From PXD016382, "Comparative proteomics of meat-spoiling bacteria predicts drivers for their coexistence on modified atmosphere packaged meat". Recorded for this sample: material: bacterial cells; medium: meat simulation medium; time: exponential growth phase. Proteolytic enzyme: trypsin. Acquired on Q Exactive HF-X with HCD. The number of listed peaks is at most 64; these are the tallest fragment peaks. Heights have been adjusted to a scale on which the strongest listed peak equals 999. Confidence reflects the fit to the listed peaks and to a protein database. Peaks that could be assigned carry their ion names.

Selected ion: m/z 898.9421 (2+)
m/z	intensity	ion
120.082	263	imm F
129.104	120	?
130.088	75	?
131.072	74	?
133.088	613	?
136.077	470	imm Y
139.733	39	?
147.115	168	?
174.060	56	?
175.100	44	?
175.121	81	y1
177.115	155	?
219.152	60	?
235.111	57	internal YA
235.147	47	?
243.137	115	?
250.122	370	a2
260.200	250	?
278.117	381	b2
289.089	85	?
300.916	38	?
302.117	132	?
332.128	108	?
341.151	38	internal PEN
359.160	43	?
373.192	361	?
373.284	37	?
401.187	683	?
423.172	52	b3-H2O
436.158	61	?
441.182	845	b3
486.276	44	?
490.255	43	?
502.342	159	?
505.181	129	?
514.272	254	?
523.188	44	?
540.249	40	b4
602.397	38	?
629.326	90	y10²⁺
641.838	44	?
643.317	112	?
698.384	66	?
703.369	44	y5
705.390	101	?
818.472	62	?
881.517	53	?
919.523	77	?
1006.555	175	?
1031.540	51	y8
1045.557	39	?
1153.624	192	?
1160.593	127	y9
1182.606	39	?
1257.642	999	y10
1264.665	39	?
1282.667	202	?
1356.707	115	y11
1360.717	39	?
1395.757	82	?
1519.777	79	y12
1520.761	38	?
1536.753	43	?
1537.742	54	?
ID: NYYVPENTLFYAFR 90%
Modified residues: none
Formula: C87H117N19O23
Calculated mass: 1795.8570 Da
Mass error: +7.1 ppm
Backbone bonds with an ion: 7 of 13
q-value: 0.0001
Precursor neutral mass: 1795.870 Da